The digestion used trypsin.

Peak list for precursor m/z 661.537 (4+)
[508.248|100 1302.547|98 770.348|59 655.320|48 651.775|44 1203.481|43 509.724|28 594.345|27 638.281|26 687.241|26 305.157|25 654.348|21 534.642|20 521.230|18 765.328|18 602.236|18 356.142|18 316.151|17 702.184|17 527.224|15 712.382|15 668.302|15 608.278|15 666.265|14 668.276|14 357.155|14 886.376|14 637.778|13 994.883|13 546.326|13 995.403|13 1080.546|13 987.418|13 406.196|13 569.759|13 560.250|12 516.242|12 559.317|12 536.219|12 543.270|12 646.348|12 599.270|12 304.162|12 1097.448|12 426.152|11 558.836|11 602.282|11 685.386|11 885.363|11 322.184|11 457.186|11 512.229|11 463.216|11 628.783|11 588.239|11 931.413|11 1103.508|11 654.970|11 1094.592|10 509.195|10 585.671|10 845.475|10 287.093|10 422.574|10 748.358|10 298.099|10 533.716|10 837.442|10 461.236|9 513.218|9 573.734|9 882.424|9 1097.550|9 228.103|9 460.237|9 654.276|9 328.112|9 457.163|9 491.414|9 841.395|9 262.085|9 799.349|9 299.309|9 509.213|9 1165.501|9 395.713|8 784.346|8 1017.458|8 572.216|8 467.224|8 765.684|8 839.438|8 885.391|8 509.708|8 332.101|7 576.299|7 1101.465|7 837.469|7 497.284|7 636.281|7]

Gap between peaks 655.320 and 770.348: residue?
Subtraction gives 115.028, which matches the residue mass of aspartate (D) (115.027).

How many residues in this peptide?
Number of residues: 22.

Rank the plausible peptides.
HC[Carbamidomethyl]QLEPDHEGVPEETDDFGEFR
Estimated probability: 0.99

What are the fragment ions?
298.10,b2+
305.16,y2-NH3+
322.18,y2+
356.14,internal PEE
426.15,b3+
457.19,internal PEET
508.25,y4+
509.21,b8++
521.23,b4-H2O+
572.22,internal PEETD
573.73,b9++
602.24,b10++
638.28,y5-NH3+
651.78,b11++
655.32,y5+
668.28,b5+
687.24,internal PEETDD
765.33,b6+
770.35,y6+
885.36,y7+
994.88,b17++
1097.45,y9-H2O+
1203.48,b10+
1302.55,b11+

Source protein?
Transportin-3 (TNPO3, Q9Y5L0), residues 379 to 400.

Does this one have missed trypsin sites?
Missed sites: 0.

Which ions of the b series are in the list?
b2, b3, b5, b6, b8, b9, b10, b11 and b17.